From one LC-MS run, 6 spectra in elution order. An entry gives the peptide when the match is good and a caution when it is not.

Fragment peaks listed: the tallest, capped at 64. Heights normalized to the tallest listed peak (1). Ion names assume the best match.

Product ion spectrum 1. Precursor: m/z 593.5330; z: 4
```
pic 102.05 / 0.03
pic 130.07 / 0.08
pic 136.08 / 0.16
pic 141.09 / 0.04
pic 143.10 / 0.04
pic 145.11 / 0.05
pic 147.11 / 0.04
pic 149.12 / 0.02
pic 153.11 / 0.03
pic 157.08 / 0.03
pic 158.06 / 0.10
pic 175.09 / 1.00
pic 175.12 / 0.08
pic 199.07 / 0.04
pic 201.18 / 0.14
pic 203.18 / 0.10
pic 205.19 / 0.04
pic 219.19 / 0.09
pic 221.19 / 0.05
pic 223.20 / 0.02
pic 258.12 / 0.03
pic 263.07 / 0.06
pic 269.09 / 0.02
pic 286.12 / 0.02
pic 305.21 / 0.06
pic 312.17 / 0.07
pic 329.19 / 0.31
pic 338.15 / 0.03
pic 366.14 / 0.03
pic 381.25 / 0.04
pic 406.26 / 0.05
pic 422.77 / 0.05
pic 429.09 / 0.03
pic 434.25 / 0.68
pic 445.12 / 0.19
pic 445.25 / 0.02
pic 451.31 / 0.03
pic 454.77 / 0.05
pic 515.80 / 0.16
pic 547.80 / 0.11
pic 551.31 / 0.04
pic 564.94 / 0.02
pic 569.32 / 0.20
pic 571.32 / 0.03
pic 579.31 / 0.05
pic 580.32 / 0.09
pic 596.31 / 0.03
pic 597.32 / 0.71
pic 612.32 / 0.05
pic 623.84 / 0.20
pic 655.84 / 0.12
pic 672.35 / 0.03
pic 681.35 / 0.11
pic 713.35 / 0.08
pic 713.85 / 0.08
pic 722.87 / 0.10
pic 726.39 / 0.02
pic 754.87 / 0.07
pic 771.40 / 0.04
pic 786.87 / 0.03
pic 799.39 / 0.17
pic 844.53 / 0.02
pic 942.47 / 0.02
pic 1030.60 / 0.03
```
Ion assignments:
| m/z | ion |
|---|---|
| 175.12 | y1 +R |
| 329.19 | y3 +PG |
| 381.25 | y4²⁺ +K(+304.21) |
| 454.77 | y5²⁺ +M(+15.99) |
| 547.80 | y7²⁺ +GE |
| 612.32 | y8²⁺ +E |
| 655.84 | y9²⁺ +S |
| 713.35 | y10²⁺ +D |
| 434.25 | b1 +(+304.21)-E |
| 597.32 | b2 +Y |
| 312.17 | y3-NH3 |
| 844.53 | y5-CH4SO |
| 422.77 | y5-CH4SO²⁺ |
| 1030.60 | y7-CH4SO |
| 515.80 | y7-CH4SO²⁺ |
| 580.32 | y8-CH4SO²⁺ |
| 623.84 | y9-CH4SO²⁺ |
| 681.35 | y10-CH4SO²⁺ |
| 579.31 | b2-H2O |
| 406.26 | a1 |
| 569.32 | a2 |
| 102.05 | immonium E |
| 136.08 | immonium Y |
| 305.21 | whole tag |
| 713.85 | y10²⁺ M+1 |
Likeliest peptide: (+304.21)-EYW(+31.99)MDSEGEM(+15.99)K(+304.21)PGR
Assignment confidence: low
Competing matches: (+304.21)-EYWM(+31.99)DSEGEM(+15.99)K(+304.21)PGR - very low
Neutral mass: 2370.103 Da

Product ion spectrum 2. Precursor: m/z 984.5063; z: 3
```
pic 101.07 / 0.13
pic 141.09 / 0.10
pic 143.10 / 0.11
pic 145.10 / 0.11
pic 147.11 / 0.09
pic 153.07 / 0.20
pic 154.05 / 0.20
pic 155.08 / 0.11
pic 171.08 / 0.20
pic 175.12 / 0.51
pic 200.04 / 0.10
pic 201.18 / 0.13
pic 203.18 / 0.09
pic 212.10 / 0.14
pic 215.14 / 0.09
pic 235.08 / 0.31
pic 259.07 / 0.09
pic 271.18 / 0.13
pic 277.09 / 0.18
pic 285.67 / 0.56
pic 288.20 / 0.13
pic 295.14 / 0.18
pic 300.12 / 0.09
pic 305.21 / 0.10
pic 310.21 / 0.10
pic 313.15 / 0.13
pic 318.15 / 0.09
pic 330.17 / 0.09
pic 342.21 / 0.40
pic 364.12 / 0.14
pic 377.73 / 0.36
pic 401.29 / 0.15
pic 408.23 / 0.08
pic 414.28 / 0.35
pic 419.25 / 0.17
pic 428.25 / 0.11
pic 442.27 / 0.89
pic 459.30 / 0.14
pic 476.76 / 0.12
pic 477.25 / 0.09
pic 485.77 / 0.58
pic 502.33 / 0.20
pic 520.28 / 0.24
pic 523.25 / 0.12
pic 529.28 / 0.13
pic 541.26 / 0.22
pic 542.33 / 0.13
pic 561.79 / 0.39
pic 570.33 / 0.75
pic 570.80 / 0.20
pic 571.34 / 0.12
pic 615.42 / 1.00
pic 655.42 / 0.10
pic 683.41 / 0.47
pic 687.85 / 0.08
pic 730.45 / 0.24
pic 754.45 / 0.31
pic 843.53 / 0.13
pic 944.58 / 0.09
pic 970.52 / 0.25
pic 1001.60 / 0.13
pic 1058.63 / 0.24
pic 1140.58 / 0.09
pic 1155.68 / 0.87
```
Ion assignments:
| m/z | ion |
|---|---|
| 175.12 | y1 +R |
| 288.20 | y2 +I |
| 401.29 | y3 +L |
| 502.33 | y4 +T |
| 615.42 | y5 +L |
| 730.45 | y6 +D |
| 843.53 | y7 +L |
| 944.58 | y8 +T |
| 1001.60 | y9 +G |
| 1058.63 | y10 +G |
| 1155.68 | y11 +P |
| 442.27 | b1 +(+304.21)-H |
| 570.33 | b2 +Q |
| 285.67 | b2²⁺ |
| 683.41 | b3 +L |
| 342.21 | b3²⁺ |
| 754.45 | b4 +A |
| 377.73 | b4²⁺ |
| 428.25 | b5²⁺ +T |
| 970.52 | b6 +D |
| 485.77 | b6²⁺ |
| 529.28 | b7²⁺ +S |
| 271.18 | y2-NH3 |
| 419.25 | b5-H2O²⁺ |
| 476.76 | b6-H2O²⁺ |
| 477.25 | b6-NH3²⁺ |
| 520.28 | b7-H2O²⁺ |
| 1140.58 | b8-H2O |
| 570.80 | b8-H2O²⁺ |
| 687.85 | b10-H2O²⁺ |
| 414.28 | a1 |
| 542.33 | a2 |
| 655.42 | a3 |
| 155.08 | int PG |
| 212.10 | int PGG |
| 215.14 | int TL |
| 235.08 | int SM(+15.99) |
| 259.07 | int M(+15.99)E-H2O |
| 277.09 | int M(+15.99)E |
| 313.15 | int PGGT |
| 330.17 | int TLD |
| 364.12 | int SM(+15.99)E |
| 541.26 | int PGGTLD |
| 101.07 | immonium Q |
| 305.21 | whole tag |
Likeliest peptide: (+304.21)-HQLATDSTFSM(+15.99)EQPGGTLDLTLIR
Assignment confidence: very high
Competing matches: n/a
Modifications: an iTRAQ 8-plex tag on the N-terminus and oxidation on M11 | Formula: C120[13C]7H207N34[15N]O43S | Backbone bonds with an ion: 18 of 23 | Neutral mass: 2950.497 Da | Peptide ends: one end was not made by the enzyme

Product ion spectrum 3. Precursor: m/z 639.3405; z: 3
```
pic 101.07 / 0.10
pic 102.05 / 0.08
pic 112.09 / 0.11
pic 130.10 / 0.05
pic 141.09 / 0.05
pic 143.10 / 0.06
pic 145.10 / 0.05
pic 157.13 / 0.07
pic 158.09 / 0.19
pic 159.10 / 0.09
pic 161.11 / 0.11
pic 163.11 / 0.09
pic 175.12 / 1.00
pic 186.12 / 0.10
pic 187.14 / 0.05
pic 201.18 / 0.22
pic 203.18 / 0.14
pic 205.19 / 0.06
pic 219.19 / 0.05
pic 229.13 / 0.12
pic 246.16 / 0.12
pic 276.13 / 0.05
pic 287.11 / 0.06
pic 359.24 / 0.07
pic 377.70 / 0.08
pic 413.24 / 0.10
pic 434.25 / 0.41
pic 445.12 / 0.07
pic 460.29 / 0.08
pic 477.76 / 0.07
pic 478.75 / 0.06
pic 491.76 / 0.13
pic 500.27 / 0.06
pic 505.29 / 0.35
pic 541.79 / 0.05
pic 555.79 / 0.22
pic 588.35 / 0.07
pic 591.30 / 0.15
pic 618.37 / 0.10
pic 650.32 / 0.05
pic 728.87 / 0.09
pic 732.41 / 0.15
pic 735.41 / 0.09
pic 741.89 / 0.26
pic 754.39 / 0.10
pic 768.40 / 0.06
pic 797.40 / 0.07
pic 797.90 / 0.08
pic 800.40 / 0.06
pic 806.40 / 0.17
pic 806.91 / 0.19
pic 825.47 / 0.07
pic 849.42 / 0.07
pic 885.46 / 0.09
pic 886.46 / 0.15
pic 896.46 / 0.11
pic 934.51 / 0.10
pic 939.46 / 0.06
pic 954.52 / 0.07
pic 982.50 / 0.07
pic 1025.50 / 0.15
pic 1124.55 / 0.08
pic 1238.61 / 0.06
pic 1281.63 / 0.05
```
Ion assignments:
| m/z | ion |
|---|---|
| 175.12 | y1 +R |
| 246.16 | y2 +A |
| 359.24 | y3 +I |
| 460.29 | y4 +T |
| 588.35 | y5 +Q |
| 735.41 | y6 +F |
| 934.51 | y8 +QA |
| 741.89 | y13²⁺ |
| 434.25 | b1 +(+304.21)-E |
| 505.29 | b2 +A |
| 618.37 | b3 +I |
| 732.41 | b4 +N |
| 982.50 | b6 +VE(+21.98) |
| 158.09 | y1-NH3 |
| 229.13 | y2-NH3 |
| 1281.63 | y11-NH3 |
| 954.52 | a6 |
| 276.13 | int FQ |
| 101.07 | immonium Q |
| 102.05 | immonium E |
| 112.09 | immonium R-NH3 |
Likeliest peptide: (+304.21)-EAINVEQAFQTIAR + a sodium ion in place of a proton (+21.982 Da) (site open)
Assignment confidence: high
Competing matches: n/a
Neutral mass: 1915.000 Da

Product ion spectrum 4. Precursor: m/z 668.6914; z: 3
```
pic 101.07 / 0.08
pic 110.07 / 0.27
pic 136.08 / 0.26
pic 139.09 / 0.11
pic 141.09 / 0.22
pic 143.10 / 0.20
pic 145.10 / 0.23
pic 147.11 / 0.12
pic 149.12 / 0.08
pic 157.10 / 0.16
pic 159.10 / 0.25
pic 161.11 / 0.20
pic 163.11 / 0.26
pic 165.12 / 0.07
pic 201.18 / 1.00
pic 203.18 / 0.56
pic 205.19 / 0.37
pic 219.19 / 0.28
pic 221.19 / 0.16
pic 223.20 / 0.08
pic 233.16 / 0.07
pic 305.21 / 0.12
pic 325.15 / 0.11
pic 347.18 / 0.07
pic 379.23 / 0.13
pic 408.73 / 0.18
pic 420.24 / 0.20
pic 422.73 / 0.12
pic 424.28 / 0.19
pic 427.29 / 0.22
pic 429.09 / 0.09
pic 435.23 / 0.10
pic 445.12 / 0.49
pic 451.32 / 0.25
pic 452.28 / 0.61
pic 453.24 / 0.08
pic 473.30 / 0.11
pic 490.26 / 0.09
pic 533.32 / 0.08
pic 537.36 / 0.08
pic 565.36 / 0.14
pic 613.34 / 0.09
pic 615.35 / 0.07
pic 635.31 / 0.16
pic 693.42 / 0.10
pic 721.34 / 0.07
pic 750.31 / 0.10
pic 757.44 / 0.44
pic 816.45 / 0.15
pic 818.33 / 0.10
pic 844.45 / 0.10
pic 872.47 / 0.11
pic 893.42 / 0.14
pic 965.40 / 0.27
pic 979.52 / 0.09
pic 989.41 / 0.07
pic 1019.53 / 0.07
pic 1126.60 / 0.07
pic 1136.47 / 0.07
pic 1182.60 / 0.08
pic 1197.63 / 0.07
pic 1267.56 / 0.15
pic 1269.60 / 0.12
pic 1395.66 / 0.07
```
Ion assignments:
| m/z | ion |
|---|---|
| 451.32 | y1 +K(+304.21) |
| 872.47 | y5 |
| 1019.53 | y6 +F |
| 1182.60 | y7 +Y |
| 452.28 | b1 +(+304.21)-F |
| 565.36 | b2 +L |
| 693.42 | b3 +Q |
| 1269.60 | b7 |
| 424.28 | a1 |
| 537.36 | a2 |
| 101.07 | immonium Q |
| 136.08 | immonium Y |
| 305.21 | whole tag |
Likeliest peptide: (+304.21)-FLQEYFDGNLK(+304.21) with a sodium ion in place of a proton (+21.982 Da); the site is not settled
Assignment confidence: high
Competing matches: n/a
Neutral mass: 2003.052 Da

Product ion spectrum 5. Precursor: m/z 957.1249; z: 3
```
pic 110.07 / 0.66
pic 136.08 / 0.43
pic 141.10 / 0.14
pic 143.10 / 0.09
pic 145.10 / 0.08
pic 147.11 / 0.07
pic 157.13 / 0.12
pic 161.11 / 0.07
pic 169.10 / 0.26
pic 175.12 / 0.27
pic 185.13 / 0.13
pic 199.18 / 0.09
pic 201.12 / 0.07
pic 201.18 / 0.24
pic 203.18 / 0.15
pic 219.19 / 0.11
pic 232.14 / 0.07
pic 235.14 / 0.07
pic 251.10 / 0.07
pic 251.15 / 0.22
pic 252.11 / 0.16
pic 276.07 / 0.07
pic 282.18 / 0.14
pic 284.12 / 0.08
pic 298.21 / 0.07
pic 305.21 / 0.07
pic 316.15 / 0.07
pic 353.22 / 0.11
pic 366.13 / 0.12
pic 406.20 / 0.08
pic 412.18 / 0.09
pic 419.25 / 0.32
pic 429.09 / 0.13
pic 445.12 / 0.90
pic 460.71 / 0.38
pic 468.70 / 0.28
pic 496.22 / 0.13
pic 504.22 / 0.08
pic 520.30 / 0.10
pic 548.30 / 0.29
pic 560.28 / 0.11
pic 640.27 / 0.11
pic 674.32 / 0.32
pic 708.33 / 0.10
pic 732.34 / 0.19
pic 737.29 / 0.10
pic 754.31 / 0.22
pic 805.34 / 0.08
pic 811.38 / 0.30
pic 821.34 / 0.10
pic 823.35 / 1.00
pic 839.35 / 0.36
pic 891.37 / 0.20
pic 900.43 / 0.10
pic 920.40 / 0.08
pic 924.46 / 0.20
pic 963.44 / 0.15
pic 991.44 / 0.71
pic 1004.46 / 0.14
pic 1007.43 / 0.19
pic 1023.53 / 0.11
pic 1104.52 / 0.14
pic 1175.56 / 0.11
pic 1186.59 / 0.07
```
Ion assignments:
| m/z | ion |
|---|---|
| 175.12 | y1 +R |
| 640.27 | y5 |
| 754.31 | y6 +N |
| 891.37 | y7 +H |
| 1004.46 | y8 +L |
| 419.25 | b1 +(+304.21)-N |
| 548.30 | b2 +E |
| 708.33 | b3 +C(+57.02) |
| 823.35 | b4 +D |
| 920.40 | b5 +P |
| 991.44 | b6 +A |
| 1104.52 | b7 +L |
| 1175.56 | b8 +A |
| 737.29 | y6-NH3 |
| 805.34 | b4-H2O |
| 520.30 | a2 |
| 963.44 | a6 |
| 141.10 | int PA-CO |
| 157.13 | int AL-CO |
| 169.10 | int PA |
| 185.13 | int AL |
| 201.12 | int LS |
| 251.15 | int LH |
| 252.11 | int HN |
| 276.07 | int C(+57.02)D |
| 282.18 | int PAL |
| 284.12 | int DPA |
| 298.21 | int LAL |
| 316.15 | int LSD |
| 353.22 | int PALA |
| 366.13 | int SDY |
| 110.07 | immonium H |
| 136.08 | immonium Y |
| 305.21 | whole tag |
Likeliest peptide: (+304.21)-NEC(+57.02)DPALALLSDYVLHNSNTM(+31.99)R
Assignment confidence: moderate
Competing matches: n/a
Neutral mass: 2868.353 Da

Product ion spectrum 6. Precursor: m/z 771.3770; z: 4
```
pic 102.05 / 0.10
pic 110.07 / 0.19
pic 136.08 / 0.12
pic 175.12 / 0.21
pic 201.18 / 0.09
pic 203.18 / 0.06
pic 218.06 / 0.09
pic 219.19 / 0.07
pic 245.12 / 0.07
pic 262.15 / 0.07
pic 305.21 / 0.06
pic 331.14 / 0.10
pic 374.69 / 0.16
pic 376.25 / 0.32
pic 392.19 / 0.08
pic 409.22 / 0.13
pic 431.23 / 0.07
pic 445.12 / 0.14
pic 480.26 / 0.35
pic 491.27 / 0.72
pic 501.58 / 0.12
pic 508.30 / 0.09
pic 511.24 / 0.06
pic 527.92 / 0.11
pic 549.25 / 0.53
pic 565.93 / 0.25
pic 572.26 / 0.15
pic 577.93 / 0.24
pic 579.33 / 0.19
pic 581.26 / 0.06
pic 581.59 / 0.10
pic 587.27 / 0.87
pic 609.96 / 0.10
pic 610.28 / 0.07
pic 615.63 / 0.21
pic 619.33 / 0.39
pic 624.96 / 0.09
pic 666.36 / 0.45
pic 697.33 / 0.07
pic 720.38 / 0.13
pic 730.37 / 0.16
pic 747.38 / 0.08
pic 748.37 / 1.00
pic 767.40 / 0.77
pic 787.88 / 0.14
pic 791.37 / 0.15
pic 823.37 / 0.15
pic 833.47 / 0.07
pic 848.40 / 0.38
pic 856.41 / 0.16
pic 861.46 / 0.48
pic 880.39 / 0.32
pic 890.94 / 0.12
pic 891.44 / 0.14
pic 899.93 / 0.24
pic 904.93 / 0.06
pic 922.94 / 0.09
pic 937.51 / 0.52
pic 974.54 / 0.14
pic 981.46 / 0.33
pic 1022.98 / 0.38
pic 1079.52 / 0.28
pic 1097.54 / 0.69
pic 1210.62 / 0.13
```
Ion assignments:
| m/z | ion |
|---|---|
| 175.12 | y1 +R |
| 262.15 | y2 +S |
| 409.22 | y3 +F |
| 480.26 | y4 +A |
| 579.33 | y5 +V |
| 666.36 | y6 +S |
| 767.40 | y7 +T |
| 937.51 | y9 +GI |
| 1097.54 | y10 +C(+57.02) |
| 1210.62 | y11 +I |
| 787.88 | y14²⁺ +D(+21.98)NI |
| 856.41 | y15²⁺ +H |
| 899.93 | y16²⁺ +S |
| 981.46 | y17²⁺ +Y |
| 376.25 | b1 +(+304.21)-A |
| 491.27 | b2 +D |
| 619.33 | b3 +Q |
| 748.37 | b4 +E |
| 861.46 | b5 +L |
| 974.54 | b6 +L |
| 823.37 | b11²⁺ |
| 880.39 | b12²⁺ +N |
| 245.12 | y2-NH3 |
| 392.19 | y3-NH3 |
| 1079.52 | y10-H2O |
| 730.37 | b4-H2O |
| 720.38 | a4 |
| 833.47 | a5 |
| 218.06 | int C(+57.02)G |
| 331.14 | int IC(+57.02)G |
| 102.05 | immonium E |
| 110.07 | immonium H |
| 136.08 | immonium Y |
| 305.21 | whole tag |
Likeliest peptide: (+304.21)-ADQELLM(+15.99)YSHDNIIC(+57.02)GITSVAFSR with a sodium ion in place of a proton (+21.982 Da) (unlocalised)
Assignment confidence: high
Competing matches: n/a
Neutral mass: 3081.479 Da

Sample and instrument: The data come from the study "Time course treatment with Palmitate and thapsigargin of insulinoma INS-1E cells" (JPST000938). The sample material stems from Rattus rattus. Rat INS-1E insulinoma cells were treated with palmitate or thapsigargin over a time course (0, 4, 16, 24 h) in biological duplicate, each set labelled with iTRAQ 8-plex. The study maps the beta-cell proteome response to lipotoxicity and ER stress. Experimental condition: material: INS-1E insulinoma cells; strain: INS-1E. Proteolytic enzyme: trypsin. The measurements used LTQ Orbitrap Velos as the mass spectrometer and HCD for fragmentation.